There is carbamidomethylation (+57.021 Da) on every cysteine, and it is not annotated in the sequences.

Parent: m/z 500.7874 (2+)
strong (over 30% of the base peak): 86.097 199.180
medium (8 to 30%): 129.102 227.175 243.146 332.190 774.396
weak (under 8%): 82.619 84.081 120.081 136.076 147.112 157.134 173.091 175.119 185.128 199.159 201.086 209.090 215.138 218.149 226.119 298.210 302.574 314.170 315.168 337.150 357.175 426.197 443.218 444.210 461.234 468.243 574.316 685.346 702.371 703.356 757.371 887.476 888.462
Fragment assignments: y2 at 218.149 | y3 at 332.190 | y4 at 461.234 | y5 at 574.316 | y6 at 703.356 | y7 at 774.396 | y8 at 887.476 | b2 at 227.175 | b3 at 298.210 | y3-NH3 at 315.168 | y4-H2O at 443.218 | y4-NH3 at 444.210 | y6-H2O at 685.346 | y7-NH3 at 757.371 | a2 at 199.180 | int(LA-CO) at 157.134 | int(AE-CO) at 173.091 | int(LA) at 185.128 | int(AE) at 201.086 | int(LAE) at 314.170 | int(LEN) at 357.175 | imm K-NH3 at 84.081 | imm L/I at 86.097
Putative peptide: ILAELENKA [confident]
Molecular formula: C44H77N11O15
Matched intensity: 81%
Source protein: ATP synthase subunit beta (ASPBRDRAFT_228390, A0A1L9UZR1)
Protein positions: 510-518
Species: Aspergillus brasiliensis
Observed mass: 999.560 Da
Residues the ladder does not order: K8-A9

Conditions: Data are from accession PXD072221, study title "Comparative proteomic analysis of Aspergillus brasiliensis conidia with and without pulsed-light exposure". The sample is from Aspergillus brasiliensis CBS 101740. Experimental condition: strain: CBS 101740; material: conidia; treatment: pulsed light; dose: 1.24 J/cm2. The proteins had been digested by trypsin. Mass spectrometer used: Q Exactive HF.